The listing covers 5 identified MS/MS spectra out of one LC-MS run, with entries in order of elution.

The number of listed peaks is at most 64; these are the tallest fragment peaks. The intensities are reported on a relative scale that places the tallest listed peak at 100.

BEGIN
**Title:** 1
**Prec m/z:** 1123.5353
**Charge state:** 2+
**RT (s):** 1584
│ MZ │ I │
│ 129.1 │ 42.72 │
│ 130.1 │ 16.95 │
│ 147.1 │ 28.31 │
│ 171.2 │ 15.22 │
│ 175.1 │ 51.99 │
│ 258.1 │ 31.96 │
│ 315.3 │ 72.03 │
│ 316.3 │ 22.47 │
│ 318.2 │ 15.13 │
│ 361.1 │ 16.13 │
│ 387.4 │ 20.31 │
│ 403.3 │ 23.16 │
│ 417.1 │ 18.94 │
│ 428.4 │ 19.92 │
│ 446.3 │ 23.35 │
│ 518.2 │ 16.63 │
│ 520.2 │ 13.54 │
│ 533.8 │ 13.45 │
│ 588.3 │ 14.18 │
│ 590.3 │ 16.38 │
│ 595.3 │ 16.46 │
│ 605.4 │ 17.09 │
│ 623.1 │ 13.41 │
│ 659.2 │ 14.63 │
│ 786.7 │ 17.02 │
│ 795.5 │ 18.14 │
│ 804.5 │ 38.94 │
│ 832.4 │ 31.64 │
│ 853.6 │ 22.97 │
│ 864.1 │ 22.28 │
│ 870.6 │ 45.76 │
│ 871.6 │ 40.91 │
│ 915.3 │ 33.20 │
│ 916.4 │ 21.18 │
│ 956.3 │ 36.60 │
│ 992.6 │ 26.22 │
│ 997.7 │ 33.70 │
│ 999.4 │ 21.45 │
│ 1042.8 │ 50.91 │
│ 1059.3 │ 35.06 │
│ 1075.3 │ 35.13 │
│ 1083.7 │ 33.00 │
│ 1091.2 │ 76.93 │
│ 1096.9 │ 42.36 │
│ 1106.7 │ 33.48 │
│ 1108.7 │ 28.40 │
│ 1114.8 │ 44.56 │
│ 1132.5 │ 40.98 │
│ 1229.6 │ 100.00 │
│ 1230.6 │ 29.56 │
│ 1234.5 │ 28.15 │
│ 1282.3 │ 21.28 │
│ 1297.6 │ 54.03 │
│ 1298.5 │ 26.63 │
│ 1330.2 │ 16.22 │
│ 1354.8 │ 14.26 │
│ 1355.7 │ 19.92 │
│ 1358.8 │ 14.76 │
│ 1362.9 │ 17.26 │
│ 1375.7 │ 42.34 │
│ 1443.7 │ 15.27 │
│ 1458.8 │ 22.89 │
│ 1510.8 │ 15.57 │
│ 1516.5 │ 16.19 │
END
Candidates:
- STFSFSMTKPSEKESEQPAK (90%)
Chemical formula: C97H152N24O35S
Species: Homo sapiens
Assignments: 147.1 y1+, 315.3 y3+, 659.2 y6+, 1132.5 y10+, 1229.6 y11+, 795.5 y14++, 956.3 y17++, 129.1 y1-H2O+, 171.2 b2-H2O+, 318.2 b3-H2O+, 999.4 b9-H2O+, 1458.8 y13+ or b13+, 1114.8 parent-H2O++, 1230.6 y11+ isotope

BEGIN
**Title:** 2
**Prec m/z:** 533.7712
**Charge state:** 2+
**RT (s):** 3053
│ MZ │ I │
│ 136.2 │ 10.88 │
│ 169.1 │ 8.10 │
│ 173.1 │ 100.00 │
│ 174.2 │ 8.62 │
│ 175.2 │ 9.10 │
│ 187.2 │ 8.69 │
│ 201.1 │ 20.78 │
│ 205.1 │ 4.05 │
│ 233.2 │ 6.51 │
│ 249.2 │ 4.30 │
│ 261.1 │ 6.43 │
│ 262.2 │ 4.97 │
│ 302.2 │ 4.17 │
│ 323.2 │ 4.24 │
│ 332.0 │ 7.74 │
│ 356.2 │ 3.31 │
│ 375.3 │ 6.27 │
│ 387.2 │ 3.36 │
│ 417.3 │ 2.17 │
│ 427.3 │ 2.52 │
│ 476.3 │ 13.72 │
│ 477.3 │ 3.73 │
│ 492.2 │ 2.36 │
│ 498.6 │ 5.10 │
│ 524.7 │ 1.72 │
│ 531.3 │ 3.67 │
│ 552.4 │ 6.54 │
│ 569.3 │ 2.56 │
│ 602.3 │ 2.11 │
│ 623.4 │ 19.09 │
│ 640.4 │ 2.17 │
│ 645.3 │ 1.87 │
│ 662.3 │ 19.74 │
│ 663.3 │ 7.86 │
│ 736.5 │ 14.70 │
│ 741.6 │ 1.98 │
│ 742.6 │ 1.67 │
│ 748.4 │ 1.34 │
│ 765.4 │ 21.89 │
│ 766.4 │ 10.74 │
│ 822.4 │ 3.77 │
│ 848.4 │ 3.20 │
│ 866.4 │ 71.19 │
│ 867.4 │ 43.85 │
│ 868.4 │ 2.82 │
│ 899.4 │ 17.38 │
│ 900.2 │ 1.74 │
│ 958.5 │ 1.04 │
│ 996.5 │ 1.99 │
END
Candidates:
- SITCWTLSR (90%)
Species: Homo sapiens
Assignments: 175.2 y1+, 262.2 y2+, 375.3 y3+, 476.3 y4+, 662.3 y5+, 765.4 y6+, 866.4 y7+, 201.1 b2+, 302.2 b3+, 645.3 y5-NH3+, 748.4 y6-NH3+, 848.4 y7-H2O+, 387.2 b4-H2O+, 173.1 a2+, 477.3 y4+ isotope, 663.3 y5+ isotope, 766.4 y6+ isotope, 867.4 y7+ isotope

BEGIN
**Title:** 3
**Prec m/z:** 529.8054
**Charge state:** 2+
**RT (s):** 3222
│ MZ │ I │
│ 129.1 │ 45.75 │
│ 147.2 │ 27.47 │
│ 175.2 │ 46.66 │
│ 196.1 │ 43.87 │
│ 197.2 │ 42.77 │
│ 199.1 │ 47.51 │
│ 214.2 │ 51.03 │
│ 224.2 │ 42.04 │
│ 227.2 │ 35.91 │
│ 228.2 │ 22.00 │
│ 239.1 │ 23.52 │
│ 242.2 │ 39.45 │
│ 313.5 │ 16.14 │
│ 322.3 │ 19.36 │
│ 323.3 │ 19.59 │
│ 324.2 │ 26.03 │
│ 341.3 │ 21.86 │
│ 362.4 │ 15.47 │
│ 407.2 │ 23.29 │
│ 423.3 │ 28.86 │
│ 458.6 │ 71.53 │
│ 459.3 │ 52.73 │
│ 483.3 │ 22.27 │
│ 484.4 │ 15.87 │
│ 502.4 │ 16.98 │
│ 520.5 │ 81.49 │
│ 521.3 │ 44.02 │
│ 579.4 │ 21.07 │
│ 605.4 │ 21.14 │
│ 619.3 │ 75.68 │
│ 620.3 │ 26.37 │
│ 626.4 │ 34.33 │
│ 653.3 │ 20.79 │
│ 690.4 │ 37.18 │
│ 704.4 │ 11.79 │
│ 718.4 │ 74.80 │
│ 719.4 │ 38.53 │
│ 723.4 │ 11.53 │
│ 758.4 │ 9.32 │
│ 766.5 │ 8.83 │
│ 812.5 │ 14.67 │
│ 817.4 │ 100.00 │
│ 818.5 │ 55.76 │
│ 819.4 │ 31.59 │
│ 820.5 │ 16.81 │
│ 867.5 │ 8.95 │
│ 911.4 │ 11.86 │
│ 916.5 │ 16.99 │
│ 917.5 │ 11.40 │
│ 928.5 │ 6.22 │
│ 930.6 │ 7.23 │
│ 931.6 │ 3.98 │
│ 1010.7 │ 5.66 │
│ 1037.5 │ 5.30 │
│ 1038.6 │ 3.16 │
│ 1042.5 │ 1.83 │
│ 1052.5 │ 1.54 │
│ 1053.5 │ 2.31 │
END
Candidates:
- QLVVVLCER (90%)
Species: Homo sapiens
Assignments: 175.2 y1+, 407.2 y3+, 619.3 y5+, 718.4 y6+, 817.4 y7+, 930.6 y8+, 242.2 b2+, 341.3 b3+, 224.2 b2-H2O+, 323.3 b3-H2O+, 324.2 b3-NH3+, 423.3 b4-NH3+, 867.5 b8-NH3+, 214.2 a2+, 620.3 y5+ isotope, 719.4 y6+ isotope, 818.5 y7+ isotope, 931.6 y8+ isotope

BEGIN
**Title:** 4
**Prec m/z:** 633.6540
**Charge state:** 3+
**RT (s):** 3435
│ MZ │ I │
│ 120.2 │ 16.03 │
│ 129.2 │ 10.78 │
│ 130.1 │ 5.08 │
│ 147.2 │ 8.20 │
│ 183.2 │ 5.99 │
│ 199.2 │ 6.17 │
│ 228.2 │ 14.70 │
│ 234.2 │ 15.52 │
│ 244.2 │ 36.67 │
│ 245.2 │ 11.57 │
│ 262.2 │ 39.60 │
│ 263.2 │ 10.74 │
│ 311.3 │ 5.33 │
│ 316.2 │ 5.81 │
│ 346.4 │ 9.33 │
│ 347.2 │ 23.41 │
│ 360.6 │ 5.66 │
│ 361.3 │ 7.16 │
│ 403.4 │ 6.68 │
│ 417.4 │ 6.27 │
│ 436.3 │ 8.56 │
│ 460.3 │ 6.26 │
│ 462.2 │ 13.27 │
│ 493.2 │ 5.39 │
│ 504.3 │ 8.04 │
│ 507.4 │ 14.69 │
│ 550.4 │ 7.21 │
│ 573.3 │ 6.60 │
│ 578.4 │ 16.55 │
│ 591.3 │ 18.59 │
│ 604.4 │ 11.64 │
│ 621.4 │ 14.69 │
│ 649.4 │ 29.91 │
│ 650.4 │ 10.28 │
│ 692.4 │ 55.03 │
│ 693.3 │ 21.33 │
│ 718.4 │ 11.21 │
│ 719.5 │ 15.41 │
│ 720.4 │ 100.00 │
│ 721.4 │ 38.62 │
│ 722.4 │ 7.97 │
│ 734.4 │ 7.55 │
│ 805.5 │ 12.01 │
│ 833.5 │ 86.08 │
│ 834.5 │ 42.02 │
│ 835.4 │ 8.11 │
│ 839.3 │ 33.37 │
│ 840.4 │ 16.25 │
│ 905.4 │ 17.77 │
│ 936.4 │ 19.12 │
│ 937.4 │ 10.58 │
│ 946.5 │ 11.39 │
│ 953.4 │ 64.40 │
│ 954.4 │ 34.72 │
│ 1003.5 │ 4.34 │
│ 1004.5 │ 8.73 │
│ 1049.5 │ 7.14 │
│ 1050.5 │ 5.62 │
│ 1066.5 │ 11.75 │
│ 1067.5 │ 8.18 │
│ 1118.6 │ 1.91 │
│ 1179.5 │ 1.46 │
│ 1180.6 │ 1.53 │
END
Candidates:
- VQAHAAAALINFTEDCPK (90%)
Species: Homo sapiens
Assignments: 147.2 y1+, 244.2 y2+, 347.2 y3+, 462.2 y4+, 591.3 y5+, 692.4 y6+, 839.3 y7+, 953.4 y8+, 1066.5 y9+, 1179.5 y10+, 228.2 b2+, 436.3 b4+, 507.4 b5+, 578.4 b6+, 649.4 b7+, 720.4 b8+, 360.6 b8++, 833.5 b9+, 417.4 b9++, 946.5 b10+, 604.4 b12++, 719.5 b14++, 129.2 y1-H2O+, 573.3 y5-H2O+, 936.4 y8-NH3+, 1049.5 y9-NH3+, 550.4 a6+, 621.4 a7+, 120.2 imm F, 650.4 b7+ isotope, 693.3 y6+ isotope, 721.4 b8+ isotope, 834.5 b9+ isotope, 840.4 y7+ isotope, 937.4 y8-NH3+ isotope, 954.4 y8+ isotope, 1050.5 y9-NH3+ isotope, 1067.5 y9+ isotope

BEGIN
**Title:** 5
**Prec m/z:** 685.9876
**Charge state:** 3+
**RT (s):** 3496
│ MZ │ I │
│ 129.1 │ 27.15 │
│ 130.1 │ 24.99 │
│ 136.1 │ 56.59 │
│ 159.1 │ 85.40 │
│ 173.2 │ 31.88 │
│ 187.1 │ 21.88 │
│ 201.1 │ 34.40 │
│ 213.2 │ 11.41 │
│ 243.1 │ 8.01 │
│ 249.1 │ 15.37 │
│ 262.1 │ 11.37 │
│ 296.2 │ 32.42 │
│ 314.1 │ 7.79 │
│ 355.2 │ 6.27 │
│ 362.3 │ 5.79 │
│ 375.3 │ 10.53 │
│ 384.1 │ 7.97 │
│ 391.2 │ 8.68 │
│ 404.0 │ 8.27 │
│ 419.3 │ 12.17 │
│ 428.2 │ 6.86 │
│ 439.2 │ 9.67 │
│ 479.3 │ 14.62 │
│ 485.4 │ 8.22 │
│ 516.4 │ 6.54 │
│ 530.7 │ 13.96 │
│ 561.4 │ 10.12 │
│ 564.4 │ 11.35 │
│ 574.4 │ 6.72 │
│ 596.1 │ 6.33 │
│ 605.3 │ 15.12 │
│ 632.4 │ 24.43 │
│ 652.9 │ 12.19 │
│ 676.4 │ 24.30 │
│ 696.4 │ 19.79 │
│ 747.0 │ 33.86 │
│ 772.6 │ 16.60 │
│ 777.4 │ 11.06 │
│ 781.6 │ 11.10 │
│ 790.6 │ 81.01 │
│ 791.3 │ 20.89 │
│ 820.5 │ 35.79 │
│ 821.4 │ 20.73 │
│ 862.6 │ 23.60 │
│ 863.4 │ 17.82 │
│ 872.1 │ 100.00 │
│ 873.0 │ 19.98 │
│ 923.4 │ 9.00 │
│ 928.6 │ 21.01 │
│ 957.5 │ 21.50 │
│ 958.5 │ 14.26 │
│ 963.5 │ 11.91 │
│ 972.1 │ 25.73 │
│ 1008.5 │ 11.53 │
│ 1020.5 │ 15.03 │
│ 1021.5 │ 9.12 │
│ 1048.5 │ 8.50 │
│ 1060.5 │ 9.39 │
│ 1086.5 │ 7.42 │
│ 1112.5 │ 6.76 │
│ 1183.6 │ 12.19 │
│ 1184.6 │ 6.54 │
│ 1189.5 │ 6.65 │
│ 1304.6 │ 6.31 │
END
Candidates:
- LSIYSTSDCEHGMASVISR (90%)
Species: Homo sapiens
Assignments: 262.1 y2+, 375.3 y3+, 561.4 y5+, 632.4 y6+, 820.5 y8+, 957.5 y9+, 479.3 y9++, 1086.5 y10+, 1189.5 y11+, 1304.6 y12+, 652.9 y12++, 696.4 y13++, 747.0 y14++, 790.6 y15++, 872.1 y16++, 928.6 y17++, 972.1 y18++, 201.1 b2+, 314.1 b3+, 564.4 b5+, 781.6 y15-H2O++, 296.2 b3-H2O+, 173.2 a2+, 136.1 imm Y, 821.4 y8+ isotope, 958.5 y9+ isotope

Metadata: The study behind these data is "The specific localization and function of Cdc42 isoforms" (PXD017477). Source organism: Homo sapiens. The sample: strain: HEK; material: cell lysate; extract: GFP-Trap immunoprecipitation, on-bead trypsin/LysC digest; time: 2 days after transfection. The peptides come from proteins digested with trypsin. Run on Orbitrap Fusion, fragmented with HCD. Expect fragment mass errors of up to 0.5 m/z.